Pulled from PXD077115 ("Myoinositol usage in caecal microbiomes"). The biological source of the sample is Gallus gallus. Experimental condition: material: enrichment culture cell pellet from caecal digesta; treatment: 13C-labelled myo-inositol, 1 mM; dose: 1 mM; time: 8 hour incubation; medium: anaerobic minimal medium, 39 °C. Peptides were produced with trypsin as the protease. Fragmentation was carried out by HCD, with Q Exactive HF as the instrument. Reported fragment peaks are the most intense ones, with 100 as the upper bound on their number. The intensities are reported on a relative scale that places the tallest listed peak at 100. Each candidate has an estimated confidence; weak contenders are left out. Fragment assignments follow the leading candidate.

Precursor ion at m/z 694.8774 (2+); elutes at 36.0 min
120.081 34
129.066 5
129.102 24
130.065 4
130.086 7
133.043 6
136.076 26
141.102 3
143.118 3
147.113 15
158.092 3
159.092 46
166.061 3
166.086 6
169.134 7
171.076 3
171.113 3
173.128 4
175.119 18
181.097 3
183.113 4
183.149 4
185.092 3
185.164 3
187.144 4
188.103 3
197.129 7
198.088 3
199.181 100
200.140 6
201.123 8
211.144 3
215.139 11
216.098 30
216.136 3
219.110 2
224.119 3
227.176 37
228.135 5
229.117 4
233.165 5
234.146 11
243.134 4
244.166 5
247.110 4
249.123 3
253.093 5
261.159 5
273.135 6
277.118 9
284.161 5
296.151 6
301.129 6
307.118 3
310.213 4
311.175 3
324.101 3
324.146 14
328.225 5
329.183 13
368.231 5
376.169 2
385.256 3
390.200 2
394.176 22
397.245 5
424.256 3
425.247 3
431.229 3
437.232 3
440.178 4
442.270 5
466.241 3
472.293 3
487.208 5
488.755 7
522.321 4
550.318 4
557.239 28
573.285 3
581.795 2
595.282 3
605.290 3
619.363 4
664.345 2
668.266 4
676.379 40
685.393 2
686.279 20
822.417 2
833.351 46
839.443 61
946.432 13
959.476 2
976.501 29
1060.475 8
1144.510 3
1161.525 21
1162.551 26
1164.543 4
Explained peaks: [(175.119, "y1"), (385.256, "y3"), (472.293, "y4"), (619.363, "y5"), (676.379, "y6"), (839.443, "y7"), (976.501, "y8"), (488.755, "y8^2+"), (581.795, "y9^2+"), (227.176, "b2"), (550.318, "b4"), (158.092, "y1-NH3"), (368.231, "y3-NH3"), (822.417, "y7-NH3"), (959.476, "y8-NH3"), (573.285, "y9-NH3^2+"), (199.181, "a2"), (522.321, "a4"), (183.149, "int. PL-CO"), (185.092, "int. SP"), (211.144, "int. PL"), (273.135, "int. HY-CO"), (296.151, "int. WH-CO"), (301.129, "int. HY"), (324.146, "int. WH"), (437.232, "int. LWH"), (487.208, "int. WHY"), (120.081, "immonium F"), (136.076, "immonium Y"), (159.092, "immonium W")]
Leading candidate: LLWHYGFSPLR [99%]
Formula: C69H97N17O14
Precursor mass error: +0.1 ppm
Matched intensity: 48%
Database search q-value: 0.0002
Neutral mass: 1387.740 Da
Residues whose order the peaks leave open: P9-L10